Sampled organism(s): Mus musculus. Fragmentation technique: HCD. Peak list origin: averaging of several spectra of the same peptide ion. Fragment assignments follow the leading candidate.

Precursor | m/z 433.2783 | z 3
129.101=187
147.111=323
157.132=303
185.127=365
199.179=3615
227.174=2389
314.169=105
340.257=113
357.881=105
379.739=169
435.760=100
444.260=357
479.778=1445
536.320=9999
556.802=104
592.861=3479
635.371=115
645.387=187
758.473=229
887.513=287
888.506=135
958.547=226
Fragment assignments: y1 +K 147.111 | y7 887.513 | y7++ 444.260 | y9++ +AI 536.320 | y9+++ 357.881 | y10++ +I 592.861 | b2 +LI 227.174 | y1-H2O 129.101 | a2 199.179 | int IA-CO 157.132 | int IA 185.127 | y7 M+1 888.506
Hits: {"LIAIKENQLKK": "favoured", "LIIAKENQLKK": "outside chance"}
The peaks leave doubt about the order of one residue pair.